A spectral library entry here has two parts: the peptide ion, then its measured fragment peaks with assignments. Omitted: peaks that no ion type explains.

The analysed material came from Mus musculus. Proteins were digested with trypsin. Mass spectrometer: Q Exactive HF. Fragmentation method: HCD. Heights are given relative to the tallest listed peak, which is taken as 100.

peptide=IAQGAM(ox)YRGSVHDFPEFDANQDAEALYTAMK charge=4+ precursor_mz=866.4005
101.0714   43% [imm. Q];
102.0558   11% [imm. E];
110.0721   11% [imm. H];
120.0810   24% [imm. F];
129.1026   18% [y1-H2O];
130.0872   11% [y1-NH3];
136.0757   21% [imm. Y];
147.1130   30% [y1];
157.1337   40% [a2];
159.0774   10% [DA-CO internal];
185.1286   39% [b2];
186.0879   11% [QG internal];
187.0722   10% [DA internal];
201.0879   12% [AE internal];
243.1097   11% [NQ internal];
244.0934   12% [QD internal];
278.1528   19% [y2];
313.1884   14% [b3];
349.1915   20% [y3];
450.2390   42% [y4];
489.1985   19% [DFPE internal];
611.7978   12% [y11-H2O²⁺];
613.3025   66% [y5];
674.2840   13% [PEFDAN internal];
701.8331   26% [b13²⁺];
726.3886   39% [y6];
775.3696   29% [b14²⁺];
797.4244   80% [y7];
888.4114   33% [b16²⁺];
908.4536   12% [y8-H2O];
926.4680   60% [y8];
961.9440   21% [b17²⁺];
997.5032   73% [y9];
1019.4605   69% [b18²⁺];
1054.9816   41% [b19²⁺];
1112.0065   32% [b20²⁺];
1112.5227   100% [y10];
1150.5717   11% [b11];
1223.5669   15% [y11-NH3];
1225.0203   10% [b22-NH3²⁺];
1233.5326   11% [b22²⁺];
1240.5850   12% [y11];
1402.6371   11% [b13];
1549.7178   12% [b14]
Match confidence: 99%

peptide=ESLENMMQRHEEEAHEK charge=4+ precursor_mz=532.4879
101.0716   14% [imm. Q];
102.0554   37% [a1];
104.0533   26% [imm. M];
110.0716   100% [imm. H];
129.1024   74% [y1-H2O];
130.0869   37% [y1-NH3];
147.1130   68% [y1];
199.0713   12% [b2-H2O];
258.1446   6% [y2-H2O];
276.1563   8% [y2];
484.2501   7% [y4];
518.9009   7% [y12³⁺];
556.9135   25% [y13³⁺];
599.9253   26% [y14³⁺];
638.2963   15% [y10-NH3²⁺];
646.8127   8% [y10²⁺];
712.3199   27% [y11²⁺];
777.8505   12% [y12²⁺];
826.3610   13% [y13-NH3²⁺];
834.8762   7% [y13²⁺];
899.3915   13% [y14²⁺];
926.4088   24% [b15²⁺]
Match confidence: 99%

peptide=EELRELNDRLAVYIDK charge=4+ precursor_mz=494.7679
102.0554   38% [a1];
129.1025   70% [y1-H2O];
130.0865   54% [y1-NH3];
136.0758   98% [imm. Y];
147.1131   100% [y1];
262.1399   74% [y2];
375.2251   33% [y3];
510.2682   32% [b4-H2O];
535.6309   22% [y13³⁺];
538.2890   40% [y4];
546.8054   16% [y9²⁺];
569.2853   24% [b9-H2O²⁺];
573.3214   21% [y14³⁺];
603.8283   50% [y10²⁺];
616.3403   13% [y15³⁺];
625.8316   15% [b10-H2O²⁺];
639.3084   52% [b5-H2O];
661.3476   67% [b11-H2O²⁺];
670.3580   13% [b11²⁺];
710.8798   35% [b12-H2O²⁺]
Match confidence: 99%